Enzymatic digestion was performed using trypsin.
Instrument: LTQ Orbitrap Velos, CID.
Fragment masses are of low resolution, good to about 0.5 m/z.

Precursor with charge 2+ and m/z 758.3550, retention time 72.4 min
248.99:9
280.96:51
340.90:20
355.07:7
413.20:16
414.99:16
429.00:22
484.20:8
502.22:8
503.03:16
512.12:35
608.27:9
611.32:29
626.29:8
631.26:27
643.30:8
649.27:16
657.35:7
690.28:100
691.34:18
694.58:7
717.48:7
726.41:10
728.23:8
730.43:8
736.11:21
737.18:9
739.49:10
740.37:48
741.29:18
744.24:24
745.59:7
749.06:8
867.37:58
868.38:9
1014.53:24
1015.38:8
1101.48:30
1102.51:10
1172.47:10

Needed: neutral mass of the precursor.
From (m/z − 1.00728) × 2 we get 1514.695 Da.

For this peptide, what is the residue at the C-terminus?
Lysine (K).

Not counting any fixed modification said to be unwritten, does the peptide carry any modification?
Yes. Mods: oxidation on M11.

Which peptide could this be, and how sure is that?
DDIASFLPAYM(+15.99)EK
Assignment confidence: secure

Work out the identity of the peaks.
414.99: b4, 484.20: b5-H2O, 502.22: b5, 631.26: b6-H2O, 643.30: y11++, 649.27: b6, 657.35: y5, 744.24: b7-H2O, 867.37: y7, 868.38: y7 isotope, 1014.53: y8, 1015.38: y8 isotope, 1101.48: y9, 1102.51: y9 isotope, 1172.47: y10

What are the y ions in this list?
y5, y7, y8, y9, y10 and y11.

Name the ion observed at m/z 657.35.
At m/z 657.35: y5, corresponding to the last 5 residues (AYMEK), charge 1+.